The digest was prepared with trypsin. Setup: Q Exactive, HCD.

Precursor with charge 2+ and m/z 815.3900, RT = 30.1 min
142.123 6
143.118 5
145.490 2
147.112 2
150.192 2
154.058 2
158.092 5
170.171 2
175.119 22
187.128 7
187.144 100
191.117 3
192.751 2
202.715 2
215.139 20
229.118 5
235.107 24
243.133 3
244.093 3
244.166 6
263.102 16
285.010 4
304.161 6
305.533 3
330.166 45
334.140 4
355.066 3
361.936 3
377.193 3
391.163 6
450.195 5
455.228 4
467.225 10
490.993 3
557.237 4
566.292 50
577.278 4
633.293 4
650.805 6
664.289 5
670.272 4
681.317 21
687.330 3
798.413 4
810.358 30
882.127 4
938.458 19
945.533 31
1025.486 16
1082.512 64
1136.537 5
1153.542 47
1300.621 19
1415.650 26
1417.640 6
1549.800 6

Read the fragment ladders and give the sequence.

The precursor at m/z 815.3900, charge 2+, has a neutral mass of 1628.765 Da.

The y ladder begins at 19.018 (water plus a proton) and is read from the C-terminus:
y1 175.119: +156.101 = R
y2 304.161: +129.042 = E
y3 467.225: +163.064 = Y
y4 566.292: +99.067 = V
y5 681.317: +115.025 = D
y6 810.358: +129.041 = E
y7 938.458: +128.100 = K
y8 1025.486: +87.028 = S
y9 1082.512: +57.026 = G
y10 1153.542: +71.030 = A
y11 1300.621: +147.079 = F
y12 1415.650: +115.029 = D
Step from the last y ion to MH+: 214.12 = perhaps L/I + T (order unknown)

The b series goes from the N-terminus, and its starting value is a proton (1.007):
b2 215.139: +214.132 = perhaps L/I + T (order unknown)
b3 330.166: +115.027 = D

Result: [gap 214.132]DFAGSKEDVYER, incomplete where a mass is shown.

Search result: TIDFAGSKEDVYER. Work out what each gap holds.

214.132 Da is TI, whose residues add up to 214.132.
The whole peptide comes to 1628.768 Da, against 1628.765 measured.

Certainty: 99%
Explained peaks: 158.09 y1-17, 175.12 y1, 187.14 a2, 215.14 b2, 229.12 int(ID), 235.11 int(DF-28), 263.10 int(DF), 304.16 y2, 330.17 b3, 334.14 int(DFA), 391.16 int(DFAG), 450.20 y3-17, 467.23 y3, 566.29 y4, 577.28 y10^2+, 650.81 y11^2+, 664.29 y5-17, 681.32 y5, 810.36 y6, 938.46 y7, 1025.49 y8, 1082.51 y9, 1153.54 y10, 1300.62 y11, 1415.65 y12